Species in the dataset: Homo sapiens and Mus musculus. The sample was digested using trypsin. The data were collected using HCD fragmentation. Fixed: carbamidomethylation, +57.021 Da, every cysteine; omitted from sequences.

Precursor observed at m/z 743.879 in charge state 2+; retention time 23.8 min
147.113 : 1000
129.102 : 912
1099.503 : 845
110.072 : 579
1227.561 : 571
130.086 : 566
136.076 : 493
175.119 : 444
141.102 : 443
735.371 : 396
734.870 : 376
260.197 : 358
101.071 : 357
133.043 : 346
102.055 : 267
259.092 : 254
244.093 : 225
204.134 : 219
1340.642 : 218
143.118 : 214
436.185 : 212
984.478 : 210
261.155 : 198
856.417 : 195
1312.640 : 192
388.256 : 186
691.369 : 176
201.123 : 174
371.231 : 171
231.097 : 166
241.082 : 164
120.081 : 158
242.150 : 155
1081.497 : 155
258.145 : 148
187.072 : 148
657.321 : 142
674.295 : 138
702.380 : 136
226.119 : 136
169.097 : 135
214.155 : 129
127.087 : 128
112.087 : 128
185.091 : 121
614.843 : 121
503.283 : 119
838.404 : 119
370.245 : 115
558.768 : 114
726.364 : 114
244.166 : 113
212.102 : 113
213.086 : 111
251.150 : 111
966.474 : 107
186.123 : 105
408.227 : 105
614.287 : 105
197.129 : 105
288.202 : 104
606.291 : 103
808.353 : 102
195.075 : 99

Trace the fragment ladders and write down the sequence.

Charge 2+ and m/z 743.879 put the neutral mass of the precursor at 1485.743 Da.

y ladder (C-terminus first), start = water + proton (19.018):
y1 147.113: +128.095 = K
y2 260.197: +113.084 = L/I
y3 388.256: +128.059 = Q
y4 503.283: +115.027 = D
y6 702.380: +199.097 = a gap that may be A + Q (this step gives no order)
From the final y ion to the full peptide (MH+): 784.37 = a gap (residues unknown)

b ladder from the N-terminus, baseline proton = 1.007:
b2 259.092: +258.085 = tentatively E + E
b(n) 657.321: +398.229 = a gap (residues unknown)
b(n) 856.417: +199.096 = a gap that may be A + Q (this step gives no order)
b(n) 984.478: +128.061 = Q
b(n) 1099.503: +115.025 = D
b(n) 1227.561: +128.058 = Q
b(n) 1340.642: +113.081 = L/I
From the final b ion to the full peptide (MH+, water subtracted): 128.10 = K

Joining the ladders at b 657.321 and y 702.380: 128.06 = Q
Joining the ladders at b 856.417 and y 702.380: 71.04 = A

From these steps alone: {258.085}{398.229}QAQDQLK. Leu and Ile weigh the same, so both are written L.

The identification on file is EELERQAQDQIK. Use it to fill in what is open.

258.085: EE, 258.085 by calculation
398.229: LER, 398.228 by calculation
Calculated mass 1485.742 Da; observed 1485.743 Da.

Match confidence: 0.99
Ion assignments:
m/z 147.11: y1
m/z 260.20: y2
m/z 388.26: y3
m/z 503.28: y4
m/z 702.38: y6
m/z 614.84: y10^2
m/z 259.09: b2
m/z 657.32: b5
m/z 856.42: b7
m/z 984.48: b8
m/z 1099.50: b9
m/z 1227.56: b10
m/z 614.29: b10^2
m/z 1340.64: b11
m/z 129.10: y1-H2O
m/z 130.09: y1-NH3
m/z 370.25: y3-H2O
m/z 371.23: y3-NH3
m/z 241.08: b2-H2O
m/z 838.40: b7-H2O
m/z 966.47: b8-H2O
m/z 1081.50: b9-H2O
m/z 102.06: a1
m/z 231.10: a2
m/z 734.87: prec-H2O^2
m/z 735.37: prec-NH3^2
m/z 214.16: internal QI-CO
m/z 242.15: internal QI
m/z 244.09: internal QD
m/z 101.07: imm Q
m/z 112.09: imm R-NH3